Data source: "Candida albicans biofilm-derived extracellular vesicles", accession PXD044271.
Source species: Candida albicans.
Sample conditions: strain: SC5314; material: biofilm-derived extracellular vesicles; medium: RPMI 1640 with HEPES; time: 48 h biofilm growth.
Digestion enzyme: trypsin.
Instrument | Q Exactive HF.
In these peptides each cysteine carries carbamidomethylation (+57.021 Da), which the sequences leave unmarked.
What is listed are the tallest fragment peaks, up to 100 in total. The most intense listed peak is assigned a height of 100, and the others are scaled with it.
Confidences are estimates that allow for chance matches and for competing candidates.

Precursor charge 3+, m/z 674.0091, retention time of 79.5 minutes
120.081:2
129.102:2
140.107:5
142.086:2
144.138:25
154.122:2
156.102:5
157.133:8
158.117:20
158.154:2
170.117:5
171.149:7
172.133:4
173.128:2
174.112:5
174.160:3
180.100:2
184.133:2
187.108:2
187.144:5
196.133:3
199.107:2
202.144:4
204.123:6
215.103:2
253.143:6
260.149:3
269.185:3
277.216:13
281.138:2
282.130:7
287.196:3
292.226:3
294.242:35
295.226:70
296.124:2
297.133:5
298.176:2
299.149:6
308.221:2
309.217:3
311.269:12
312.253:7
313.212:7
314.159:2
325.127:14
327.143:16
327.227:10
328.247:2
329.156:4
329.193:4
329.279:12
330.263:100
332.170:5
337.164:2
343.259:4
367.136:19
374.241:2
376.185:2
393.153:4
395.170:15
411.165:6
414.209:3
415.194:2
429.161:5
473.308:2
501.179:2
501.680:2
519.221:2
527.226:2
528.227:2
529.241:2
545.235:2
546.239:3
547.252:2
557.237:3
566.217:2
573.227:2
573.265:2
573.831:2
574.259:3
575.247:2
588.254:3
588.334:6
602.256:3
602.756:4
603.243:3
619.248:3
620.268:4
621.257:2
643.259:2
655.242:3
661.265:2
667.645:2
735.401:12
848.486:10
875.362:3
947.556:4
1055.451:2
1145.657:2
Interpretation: ETTDVDVDPTVLFDVQVK
Conf.: probable, 90%
Close rivals: none found
Mods: none
Chemical formula: C89H142N20O33
Cleavages seen: 9 of 17
Source protein: Alpha-1,4 glucan phosphorylase (GPH1, A0A1D8PQQ3)
Position in protein: 602-619
Residues whose order the peaks leave open: E1-V5, V7-D8, P9-T10, Q16-K18
Marked peaks: immonium F at 120.081, y1-18 at 129.102, y3 at 374.241, b4-18 at 429.161, y4 at 473.308, b5-18 at 528.227, b5 at 546.239, y5 at 588.334, b6-18 at 643.259, b6 at 661.265, y6 at 735.401, y7 at 848.486, b8 at 875.362, y8 at 947.556, b10-18 at 1055.451, y10 at 1145.657